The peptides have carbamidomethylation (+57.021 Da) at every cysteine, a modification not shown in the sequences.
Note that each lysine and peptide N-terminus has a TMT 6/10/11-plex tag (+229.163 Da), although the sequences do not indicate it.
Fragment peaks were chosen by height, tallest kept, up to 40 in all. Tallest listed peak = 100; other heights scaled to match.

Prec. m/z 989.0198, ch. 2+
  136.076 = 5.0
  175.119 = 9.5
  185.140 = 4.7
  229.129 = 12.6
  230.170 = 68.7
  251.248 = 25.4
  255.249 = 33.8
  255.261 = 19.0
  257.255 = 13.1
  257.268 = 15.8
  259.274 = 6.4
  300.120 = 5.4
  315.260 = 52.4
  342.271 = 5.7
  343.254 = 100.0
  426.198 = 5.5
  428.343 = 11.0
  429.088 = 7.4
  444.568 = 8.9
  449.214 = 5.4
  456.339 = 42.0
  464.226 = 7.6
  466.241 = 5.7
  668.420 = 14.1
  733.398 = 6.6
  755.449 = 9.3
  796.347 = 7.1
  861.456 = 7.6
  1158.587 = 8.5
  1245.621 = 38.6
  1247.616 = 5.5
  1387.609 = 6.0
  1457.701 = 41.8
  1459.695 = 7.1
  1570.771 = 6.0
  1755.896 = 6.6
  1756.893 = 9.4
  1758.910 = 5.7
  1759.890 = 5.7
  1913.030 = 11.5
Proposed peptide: LIPDSPAEQALM[Oxidation]YQR
ID confidence: 90%
PTMs: oxidation on M12; Calculated mass: 1976.0240 Da; Error: +0.5 ppm; Intensity explained: 65%; Bond coverage: 6 of 14
Identified fragments:
m/z 136.076: immonium Y
m/z 175.119: y(1)
m/z 230.170: cleaved tag
m/z 300.120: internal PDS
m/z 315.260: a(1)
m/z 343.254: b(1)
m/z 426.198: internal PAEQ
m/z 428.343: a(2)
m/z 449.214: y(3)-NH3
m/z 456.339: b(2)
m/z 466.241: y(3)
m/z 668.420: b(4)
m/z 733.398: y(6)-CH4SO
m/z 755.449: b(5)
m/z 861.456: y(7)-CH4SO
m/z 1158.587: y(10)-CH4SO
m/z 1245.621: y(11)-CH4SO
m/z 1457.701: y(13)-CH4SO

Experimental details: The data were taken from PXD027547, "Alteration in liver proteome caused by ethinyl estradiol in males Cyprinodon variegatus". The sample is from Cyprinodon variegatus. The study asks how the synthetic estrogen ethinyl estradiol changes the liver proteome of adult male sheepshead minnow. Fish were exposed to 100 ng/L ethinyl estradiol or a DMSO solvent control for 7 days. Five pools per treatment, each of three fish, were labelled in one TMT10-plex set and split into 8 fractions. Conditions of this sample: run type: fraction series; material: liver; sex: male; TMT mix: 5 ethinyl estradiol 100 ng/L pools and 5 solvent control (DMSO) pools; time: 7 days exposure. Proteins were digested with trypsin. Acquired on LTQ Orbitrap Elite.